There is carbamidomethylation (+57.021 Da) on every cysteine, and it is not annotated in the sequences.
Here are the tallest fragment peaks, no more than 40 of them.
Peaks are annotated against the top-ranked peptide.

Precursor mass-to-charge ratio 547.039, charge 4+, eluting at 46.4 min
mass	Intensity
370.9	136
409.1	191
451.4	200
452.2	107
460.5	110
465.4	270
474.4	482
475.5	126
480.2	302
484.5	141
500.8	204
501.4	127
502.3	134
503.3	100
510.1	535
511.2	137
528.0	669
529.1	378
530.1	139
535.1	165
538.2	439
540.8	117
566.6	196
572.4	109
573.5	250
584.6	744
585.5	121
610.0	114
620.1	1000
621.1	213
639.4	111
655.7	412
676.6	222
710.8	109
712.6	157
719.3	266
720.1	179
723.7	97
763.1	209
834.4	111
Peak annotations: y5 = 639.4; y6 2+ +T = 370.9; y10 2+ = 584.6; y11 2+ +A = 620.1; y12 2+ +L = 676.6; b9 = 834.4; b10 2+ +L = 474.4; b11 2+ +A = 510.1; b12 2+ +L = 566.6; b13 2+ +S = 610.0; b15 2+ +QV = 723.7; b4 or y12 3+ = 451.4; y15 3+ or y9 2+ = 528.0
Potential peptides:
  LSLHGPGATLALSQVTPHDDR 90%
Modifications: none
Formula: C94H153N29O31
Protein match: Cell surface glycoprotein MUC18 (Mcam, Q9EPF2)
Protein positions: 94-114
Species: Rattus norvegicus
Stretches of unproven order: L1-T9, Q14-V15, P17-R21

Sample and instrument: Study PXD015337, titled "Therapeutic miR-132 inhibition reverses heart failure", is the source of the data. Sample from Rattus norvegicus. Sample details: material: neonatal rat cardiomyocytes, membrane protein fraction. Protein digestion was performed with trypsin. Instrument = Orbitrap Fusion Lumos. The fragment scans are low resolution (about ±0.5 m/z).